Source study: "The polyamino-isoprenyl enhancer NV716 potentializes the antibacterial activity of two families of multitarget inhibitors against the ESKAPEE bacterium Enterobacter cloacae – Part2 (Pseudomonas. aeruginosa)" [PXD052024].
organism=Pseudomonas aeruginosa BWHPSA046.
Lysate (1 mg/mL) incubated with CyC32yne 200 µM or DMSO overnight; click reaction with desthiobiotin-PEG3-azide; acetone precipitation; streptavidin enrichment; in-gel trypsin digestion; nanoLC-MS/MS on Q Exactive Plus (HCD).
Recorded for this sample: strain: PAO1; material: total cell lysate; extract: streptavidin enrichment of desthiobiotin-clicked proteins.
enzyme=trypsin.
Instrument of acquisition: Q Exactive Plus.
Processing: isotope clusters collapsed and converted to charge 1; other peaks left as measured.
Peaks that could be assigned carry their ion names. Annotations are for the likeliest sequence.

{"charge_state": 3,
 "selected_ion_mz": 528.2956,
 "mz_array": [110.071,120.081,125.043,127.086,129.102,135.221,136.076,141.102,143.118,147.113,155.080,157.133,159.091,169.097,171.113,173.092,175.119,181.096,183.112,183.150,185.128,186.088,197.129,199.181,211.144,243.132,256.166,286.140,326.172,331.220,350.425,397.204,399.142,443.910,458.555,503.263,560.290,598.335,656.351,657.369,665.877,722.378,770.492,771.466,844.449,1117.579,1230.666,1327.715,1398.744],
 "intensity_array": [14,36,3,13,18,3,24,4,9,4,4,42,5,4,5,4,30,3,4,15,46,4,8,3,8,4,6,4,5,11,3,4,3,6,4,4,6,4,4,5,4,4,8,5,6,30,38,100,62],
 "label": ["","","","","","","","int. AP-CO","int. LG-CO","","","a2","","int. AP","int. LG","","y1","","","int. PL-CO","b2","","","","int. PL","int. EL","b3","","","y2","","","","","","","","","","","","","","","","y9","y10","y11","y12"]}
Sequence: ALAPLGELLVC(+57.02)DRR, 90%
PTMs: carbamidomethylation on C11
Elemental formula: C68H119N21O20S
Share of listed intensity explained: 64%
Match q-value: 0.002